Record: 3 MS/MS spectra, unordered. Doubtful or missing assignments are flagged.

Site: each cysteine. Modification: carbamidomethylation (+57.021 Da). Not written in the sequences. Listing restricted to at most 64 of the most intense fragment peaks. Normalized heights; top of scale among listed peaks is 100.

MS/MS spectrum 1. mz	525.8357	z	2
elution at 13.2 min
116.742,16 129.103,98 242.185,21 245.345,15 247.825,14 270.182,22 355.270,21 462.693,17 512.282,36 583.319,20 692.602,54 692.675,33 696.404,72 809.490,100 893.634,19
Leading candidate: IKIIAPPE(+14.02)R
ID confidence: 70%
Lower-ranked matches: IKILAPPE(+14.02)R, 15%
The I/L forms fit the peaks equally well.
Measured neutral mass: 1049.657 Da
Fragment matches (top candidate):
b2	242.185
b3	355.270
y4	512.282
y5	583.319
y6	696.404
y7	809.490

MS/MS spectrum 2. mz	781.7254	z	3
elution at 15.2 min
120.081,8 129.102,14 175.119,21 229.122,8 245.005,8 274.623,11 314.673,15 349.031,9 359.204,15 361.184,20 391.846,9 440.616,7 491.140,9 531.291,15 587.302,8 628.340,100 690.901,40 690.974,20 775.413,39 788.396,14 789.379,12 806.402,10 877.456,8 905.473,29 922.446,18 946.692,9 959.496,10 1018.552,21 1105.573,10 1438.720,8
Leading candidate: KDLYANTVLSGGTTM(+15.99)FPGIADR
ID confidence: 85%
Backbone bonds with an ion: 10 of 21
Measured neutral mass: 2342.154 Da
Fragment matches:
F immonium	120.081
y1	175.119
y4-NH3++	229.122
y6++	314.673
y3	361.184
y5	531.291
y6	628.340
y7	775.413
b7-H2O	788.396
b7-NH3	789.379
b7	806.402
b8	905.473
y8	922.446
y9-CH4SO	959.496
b9	1018.552
b10	1105.573
y14	1438.720

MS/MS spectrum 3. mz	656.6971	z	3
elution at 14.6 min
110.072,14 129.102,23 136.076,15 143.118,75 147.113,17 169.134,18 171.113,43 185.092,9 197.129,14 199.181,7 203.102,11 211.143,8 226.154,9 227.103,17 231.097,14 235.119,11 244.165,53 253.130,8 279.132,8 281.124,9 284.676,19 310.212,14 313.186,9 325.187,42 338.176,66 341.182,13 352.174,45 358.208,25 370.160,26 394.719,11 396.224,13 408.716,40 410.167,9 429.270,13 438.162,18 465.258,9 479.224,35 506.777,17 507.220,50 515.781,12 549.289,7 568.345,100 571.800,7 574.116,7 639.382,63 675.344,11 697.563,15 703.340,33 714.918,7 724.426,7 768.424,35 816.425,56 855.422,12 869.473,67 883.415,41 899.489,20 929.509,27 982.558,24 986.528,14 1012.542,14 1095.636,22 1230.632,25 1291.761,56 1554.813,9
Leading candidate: VAPEE(+14.02)HPVLLTEAPLNPK
ID confidence: 30%
Lower-ranked matches: VAPE(+14.02)EHPVLLTEAPLNPK, 30%; VAPEEHPILLTEAPLNPK, 30%
Measured neutral mass: 1967.069 Da
Fragment matches (top candidate):
H immonium	110.072
y1-H2O	129.102
a2	143.118
y1	147.113
internal PV-CO	169.134
b2	171.113
internal PV	197.129
internal TE-CO	203.102
internal PL	211.143
y2-H2O	226.154
internal PE	227.103
internal TE	231.097
internal HP	235.119
y2	244.165
internal E(+14.02)H-CO	253.130
internal E(+14.02)H	281.124
y5++	284.676
internal PVL	310.212
internal PLN	325.187
y3-NH3	341.182
y3	358.208
internal PEE(+14.02)	370.160
internal APLN	396.224
internal EE(+14.02)H	410.167
internal PEE(+14.02)H	507.220
y5	568.345
y6	639.382
internal PEE(+14.02)HPV	703.340
y13++	714.918
y7	768.424
y8	869.473
y16++	899.489
y9	982.558
b9	986.528
y10	1095.636
y12	1291.761

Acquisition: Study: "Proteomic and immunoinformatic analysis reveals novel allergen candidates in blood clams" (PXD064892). The digest was prepared with trypsin. Recorded on Orbitrap Exploris 240.